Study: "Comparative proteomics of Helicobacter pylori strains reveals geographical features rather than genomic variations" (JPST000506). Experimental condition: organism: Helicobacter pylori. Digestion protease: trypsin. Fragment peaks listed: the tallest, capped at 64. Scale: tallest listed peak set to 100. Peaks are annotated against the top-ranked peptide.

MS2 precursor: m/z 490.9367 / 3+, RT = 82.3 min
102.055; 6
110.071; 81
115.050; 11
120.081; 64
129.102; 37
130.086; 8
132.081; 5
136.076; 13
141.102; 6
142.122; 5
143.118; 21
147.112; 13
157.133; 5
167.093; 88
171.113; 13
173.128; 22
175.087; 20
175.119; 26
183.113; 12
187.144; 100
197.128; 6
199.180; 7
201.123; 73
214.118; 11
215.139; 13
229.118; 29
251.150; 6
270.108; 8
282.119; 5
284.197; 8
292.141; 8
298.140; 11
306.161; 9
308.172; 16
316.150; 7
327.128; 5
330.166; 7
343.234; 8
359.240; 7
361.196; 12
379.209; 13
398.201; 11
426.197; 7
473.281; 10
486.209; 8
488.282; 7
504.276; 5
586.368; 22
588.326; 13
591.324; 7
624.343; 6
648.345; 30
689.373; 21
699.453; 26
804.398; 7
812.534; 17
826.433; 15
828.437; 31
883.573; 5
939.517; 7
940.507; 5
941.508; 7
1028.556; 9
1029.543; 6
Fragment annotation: y1 (147.112), y3 (343.234), y5 (624.343), y7 (828.437), y9 (1028.556), b2 (215.139), b3 (330.166), y1-H2O (129.102), y1-NH3 (130.086), b2-H2O (197.128), a2 (187.144), DLS-H2O internal (298.140), DLS internal (316.150), GFSH[+57.0215] internal (486.209), H immonium (110.071), F immonium (120.081)
Top candidate: TLDLSLGFSH[+57.0215]PVK
Confidence: 75%
Other candidates: none close
Precursor neutral mass: 1469.788 Da